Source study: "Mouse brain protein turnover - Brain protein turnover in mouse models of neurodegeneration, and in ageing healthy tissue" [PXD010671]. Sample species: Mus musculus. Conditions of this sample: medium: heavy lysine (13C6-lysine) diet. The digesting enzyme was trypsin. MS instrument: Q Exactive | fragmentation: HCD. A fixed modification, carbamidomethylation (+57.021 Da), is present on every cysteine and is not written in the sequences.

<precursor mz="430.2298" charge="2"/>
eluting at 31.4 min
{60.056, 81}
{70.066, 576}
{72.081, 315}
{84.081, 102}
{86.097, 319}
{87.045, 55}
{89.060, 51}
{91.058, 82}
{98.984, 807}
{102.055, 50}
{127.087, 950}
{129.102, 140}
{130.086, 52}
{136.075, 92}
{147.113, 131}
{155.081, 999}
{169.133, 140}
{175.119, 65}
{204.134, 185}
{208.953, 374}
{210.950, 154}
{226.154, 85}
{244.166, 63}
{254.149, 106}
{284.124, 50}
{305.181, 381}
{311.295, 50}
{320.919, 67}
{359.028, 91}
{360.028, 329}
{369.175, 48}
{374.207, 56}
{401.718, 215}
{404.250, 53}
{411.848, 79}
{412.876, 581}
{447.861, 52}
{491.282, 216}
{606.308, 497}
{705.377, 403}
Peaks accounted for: 147.113 (y1); 204.134 (y2); 305.181 (y3); 404.250 (y4); 491.282 (y5); 606.308 (y6); 705.377 (y7); 401.718 (y8++); 155.081 (b2); 254.149 (b3); 369.175 (b4); 129.102 (y1-H2O); 130.086 (y1-NH3); 127.087 (a2); 226.154 (a3); 70.066 (Imm-P); 72.081 (Imm-V); 84.081 (Imm-K-NH3)
Ranked matches:
#1 GPVDSVTGK: 99%
Modifications: none; Molecular formula: C36H62N10O14; Matched intensity: 60%; Protein: Plexin-B1 (Plxnb1, Q8CJH3)